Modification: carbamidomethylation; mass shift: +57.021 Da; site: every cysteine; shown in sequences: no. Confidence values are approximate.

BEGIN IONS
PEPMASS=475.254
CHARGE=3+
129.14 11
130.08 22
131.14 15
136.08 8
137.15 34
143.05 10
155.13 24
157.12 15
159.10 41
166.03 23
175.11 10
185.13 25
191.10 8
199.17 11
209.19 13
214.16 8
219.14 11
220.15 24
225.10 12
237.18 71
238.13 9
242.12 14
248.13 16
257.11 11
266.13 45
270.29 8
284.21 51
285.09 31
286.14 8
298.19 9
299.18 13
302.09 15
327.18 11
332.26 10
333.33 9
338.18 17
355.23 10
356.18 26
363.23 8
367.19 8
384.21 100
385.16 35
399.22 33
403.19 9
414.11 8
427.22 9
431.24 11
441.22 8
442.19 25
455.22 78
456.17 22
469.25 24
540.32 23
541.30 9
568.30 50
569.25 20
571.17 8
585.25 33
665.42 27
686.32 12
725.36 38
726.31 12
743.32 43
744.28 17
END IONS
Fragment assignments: y1 +K[+8.0142] = 155.13; y2 +E = 284.21; y3 +D = 399.22; y4 +W = 585.25; y5 +T = 686.32; y6 +G = 743.32; b2 +VH = 237.18; b3 +F = 384.21; b4 +A = 455.22; b5 +L = 568.30; b10^2+ = 571.17; y1-18 = 137.15; y3-18^2+ = 191.10; b2-18 = 219.14; b3-17 = 367.19; a2 = 209.19; a3 = 356.18; a4 = 427.22; a5 = 540.32; p-18^3+ = 469.25; W immonium = 159.10; b3 M+1 = 385.16; b4 M+1 = 456.17; b5 M+1 = 569.25; y6 M+1 = 744.28
Potential peptides:
1. VHFALLGTWDEK[+8.0142] - 99%
Molecular formula: C61[13C]6H98N14[15N]2O18; Calculated mass: 1422.7387 Da; Explained intensity: 58%; Species: Homo sapiens; Neutral mass: 1422.740 Da

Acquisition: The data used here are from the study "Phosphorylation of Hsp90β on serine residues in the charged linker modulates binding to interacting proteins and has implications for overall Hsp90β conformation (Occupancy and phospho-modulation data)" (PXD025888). Origin (species): Homo sapiens. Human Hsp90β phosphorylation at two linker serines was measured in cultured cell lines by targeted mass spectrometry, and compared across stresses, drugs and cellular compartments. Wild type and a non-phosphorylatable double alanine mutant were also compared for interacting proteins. Run on Orbitrap Fusion. Fragments were measured at unit resolution, so match them within 0.5 m/z.